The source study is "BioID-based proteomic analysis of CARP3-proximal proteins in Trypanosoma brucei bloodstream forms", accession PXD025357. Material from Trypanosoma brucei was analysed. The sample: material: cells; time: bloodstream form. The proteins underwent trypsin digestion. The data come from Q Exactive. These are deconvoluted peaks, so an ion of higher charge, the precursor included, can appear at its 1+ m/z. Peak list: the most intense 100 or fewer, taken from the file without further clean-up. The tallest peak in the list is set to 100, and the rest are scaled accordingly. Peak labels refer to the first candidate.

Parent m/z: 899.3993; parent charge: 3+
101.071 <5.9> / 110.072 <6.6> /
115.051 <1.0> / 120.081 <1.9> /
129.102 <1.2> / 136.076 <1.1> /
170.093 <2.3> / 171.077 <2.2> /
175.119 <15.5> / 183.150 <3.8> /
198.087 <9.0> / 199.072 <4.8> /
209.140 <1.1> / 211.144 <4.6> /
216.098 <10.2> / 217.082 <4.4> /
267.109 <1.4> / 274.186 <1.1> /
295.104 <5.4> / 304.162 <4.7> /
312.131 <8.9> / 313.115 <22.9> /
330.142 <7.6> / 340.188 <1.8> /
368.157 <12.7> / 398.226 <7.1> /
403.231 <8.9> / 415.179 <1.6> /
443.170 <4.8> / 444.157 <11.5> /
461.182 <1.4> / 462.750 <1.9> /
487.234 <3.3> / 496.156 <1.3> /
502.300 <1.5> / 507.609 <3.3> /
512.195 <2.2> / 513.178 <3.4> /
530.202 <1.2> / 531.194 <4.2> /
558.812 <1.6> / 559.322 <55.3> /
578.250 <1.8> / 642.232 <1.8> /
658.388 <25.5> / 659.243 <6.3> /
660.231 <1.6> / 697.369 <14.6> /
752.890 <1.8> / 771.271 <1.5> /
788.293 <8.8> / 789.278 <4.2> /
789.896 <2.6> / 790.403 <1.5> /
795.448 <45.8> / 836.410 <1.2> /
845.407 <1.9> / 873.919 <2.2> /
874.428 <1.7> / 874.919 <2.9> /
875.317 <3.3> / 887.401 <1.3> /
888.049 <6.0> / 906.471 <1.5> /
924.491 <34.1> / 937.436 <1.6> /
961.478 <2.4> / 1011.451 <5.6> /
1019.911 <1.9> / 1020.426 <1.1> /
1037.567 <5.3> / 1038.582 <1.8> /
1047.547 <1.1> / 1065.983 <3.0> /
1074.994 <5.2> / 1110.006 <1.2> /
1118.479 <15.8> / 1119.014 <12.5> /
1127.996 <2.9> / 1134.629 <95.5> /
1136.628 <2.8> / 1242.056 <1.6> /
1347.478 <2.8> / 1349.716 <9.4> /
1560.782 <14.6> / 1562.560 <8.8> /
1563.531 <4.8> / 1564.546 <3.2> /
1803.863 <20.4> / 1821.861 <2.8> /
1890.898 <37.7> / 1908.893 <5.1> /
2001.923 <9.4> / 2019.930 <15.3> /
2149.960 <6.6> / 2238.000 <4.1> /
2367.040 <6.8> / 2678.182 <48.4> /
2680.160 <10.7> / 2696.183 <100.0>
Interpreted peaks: 175.119 y1, 304.162 y2, 403.231 y3, 502.300 y4, 559.322 y5, 658.388 y6, 795.448 y7, 398.226 y7++, 924.491 y8, 462.750 y8++, 1037.567 y9, 1134.629 y10, 1349.716 y12, 1560.782 y15, 845.407 y16++, 873.919 y17++, 1803.863 y18, 1890.898 y19, 2019.930 y20, 1074.994 y21++, 2367.040 y23, 216.098 b2, 330.142 b3, 461.182 b4, 1347.478 b14, 1562.560 b16, 1019.911 b20++, 906.471 y8-H2O, 558.812 y10-H2O++, 836.410 y16-H2O++, 937.436 y19-NH3++, 2001.923 y20-H2O, 1065.983 y21-H2O++, 1110.006 y22-NH3++, 198.087 b2-H2O, 199.072 b2-NH3, 312.131 b3-H2O, 313.115 b3-NH3, 443.170 b4-H2O, 444.157 b4-NH3, 530.202 b5-H2O, 659.243 b6-H2O, 660.231 b6-NH3, 788.293 b7-H2O, 789.278 b7-NH3, 875.317 b8-H2O, 101.071 a1, 2696.183 precursor, 115.051 internal GG, 183.150 internal PL-CO, 211.144 internal PL, 217.082 internal SE, 267.109 internal EH, 340.188 internal PLE, 110.072 immonium H, 874.428 y17++ 13C
First choice: QSNMSEESGGEGGD[Dehydrated]TNPLEHVGVVER
Estimated probability: 70%
Alternatives: QSNMSEESGGE[Dehydrated]GGDTNPLEHVGVVER [15%]
Organism: Trypanosoma brucei
Measured neutral mass: 2695.176 Da